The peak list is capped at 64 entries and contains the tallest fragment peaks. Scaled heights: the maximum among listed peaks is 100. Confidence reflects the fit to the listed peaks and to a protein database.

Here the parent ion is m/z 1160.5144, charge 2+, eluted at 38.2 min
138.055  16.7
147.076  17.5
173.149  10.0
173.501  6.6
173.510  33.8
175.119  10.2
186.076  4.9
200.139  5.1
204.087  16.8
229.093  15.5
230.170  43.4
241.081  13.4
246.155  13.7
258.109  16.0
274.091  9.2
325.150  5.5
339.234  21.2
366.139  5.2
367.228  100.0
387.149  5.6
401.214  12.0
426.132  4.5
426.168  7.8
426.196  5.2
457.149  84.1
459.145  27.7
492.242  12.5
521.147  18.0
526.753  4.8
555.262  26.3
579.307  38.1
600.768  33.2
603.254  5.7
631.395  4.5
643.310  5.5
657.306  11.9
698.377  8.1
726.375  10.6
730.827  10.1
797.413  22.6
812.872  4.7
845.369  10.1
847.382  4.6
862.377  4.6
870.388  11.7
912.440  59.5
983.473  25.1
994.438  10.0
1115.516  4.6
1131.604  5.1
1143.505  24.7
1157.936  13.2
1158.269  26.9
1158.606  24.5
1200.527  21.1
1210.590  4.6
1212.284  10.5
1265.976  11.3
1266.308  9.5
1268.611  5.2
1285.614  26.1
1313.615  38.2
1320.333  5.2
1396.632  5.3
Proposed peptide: (+229.16)-HPDFADAC(+57.02)GLM(+15.99)NNNIEEQ
How sure: secure
Calculated monoisotopic mass: 2319.0099 Da
Matched intensity: 51%
Bonds covered: 11 of 17
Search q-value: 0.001
Source protein: Dynamin-1-like protein (DNM1L, O00429)
Protein positions: 498-515
Termini: one end was not made by the enzyme
Annotation: 147.076 (y1), 229.093 (int NN), 230.170 (whole tag), 258.109 (y2-H2O), 339.234 (a1), 367.228 (b1), 387.149 (y3-H2O), 579.307 (b3), 600.768 (b9²⁺), 657.306 (b10²⁺), 698.377 (a4), 726.375 (b4), 730.827 (b11²⁺), 797.413 (b5), 912.440 (b6), 983.473 (b7), 1115.516 (a8), 1143.505 (b8), 1200.527 (b9), 1285.614 (a10), 1313.615 (b10)

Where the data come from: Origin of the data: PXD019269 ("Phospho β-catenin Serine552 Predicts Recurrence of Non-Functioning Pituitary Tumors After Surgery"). The sample originates from Homo sapiens. SDS lysis of frozen tumour tissue, pooling per subgroup, trypsin digestion, TMT 4-plex labelling, basic pH RP fractionation into 12 fractions, TiO2 phosphopeptide enrichment; nanoLC-MS/MS on Orbitrap Fusion/Velos, HCD, data-dependent. Conditions of this sample: material: pituitary tumour tissue; clinical group: non-functioning pituitary tumour; extract: TiO2 phosphopeptide enrichment; tmt channels: non-invasive/non-recurrent (126), invasive (127, 129), recurrent (130); fraction: bRPLC fraction 12. Digestion: trypsin. Fragmentation | HCD.